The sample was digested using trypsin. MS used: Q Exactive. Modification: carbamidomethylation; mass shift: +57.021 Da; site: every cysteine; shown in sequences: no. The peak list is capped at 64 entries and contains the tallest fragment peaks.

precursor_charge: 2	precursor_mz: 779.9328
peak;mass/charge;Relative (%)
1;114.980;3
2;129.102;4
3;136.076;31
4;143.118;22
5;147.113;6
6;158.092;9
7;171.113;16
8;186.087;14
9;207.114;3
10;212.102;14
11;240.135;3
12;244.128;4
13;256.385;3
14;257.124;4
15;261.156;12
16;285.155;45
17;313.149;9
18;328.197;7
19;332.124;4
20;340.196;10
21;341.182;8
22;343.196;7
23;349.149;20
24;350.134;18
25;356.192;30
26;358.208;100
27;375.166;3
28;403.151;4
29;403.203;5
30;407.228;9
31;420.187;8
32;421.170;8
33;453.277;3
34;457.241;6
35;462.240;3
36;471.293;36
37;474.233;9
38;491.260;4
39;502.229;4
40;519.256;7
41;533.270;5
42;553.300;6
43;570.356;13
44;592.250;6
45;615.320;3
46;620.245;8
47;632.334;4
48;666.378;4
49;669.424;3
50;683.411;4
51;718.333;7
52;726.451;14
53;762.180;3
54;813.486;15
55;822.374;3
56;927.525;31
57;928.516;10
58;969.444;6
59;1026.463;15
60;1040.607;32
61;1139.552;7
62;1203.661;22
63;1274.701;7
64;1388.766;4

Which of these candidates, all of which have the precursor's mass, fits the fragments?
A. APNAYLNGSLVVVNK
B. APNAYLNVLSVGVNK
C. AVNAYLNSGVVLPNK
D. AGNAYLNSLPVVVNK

Answer: C
b and y ions that find a matching peak: 2 for A, 2 for B, 18 for C and 2 for D.

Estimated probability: 0.99
Explained peaks: 147.113 y1; 261.156 y2; 358.208 y3; 471.293 y4; 570.356 y5; 669.424 y6; 726.451 y7; 813.486 y8; 927.525 y9; 1040.607 y10; 1203.661 y11; 1274.701 y12; 1388.766 y13; 171.113 b2; 285.155 b3; 356.192 b4; 519.256 b5; 632.334 b6; 129.102 y1-H2O; 244.128 y2-NH3; 340.196 y3-H2O; 341.182 y3-NH3; 502.229 b5-NH3; 615.320 b6-NH3; 143.118 a2; 328.197 a4; 491.260 a5; 158.092 NA-CO internal; 186.087 NA internal; 212.102 PN internal; 343.196 SGVV internal; 349.149 NAY internal; 136.076 imm. Y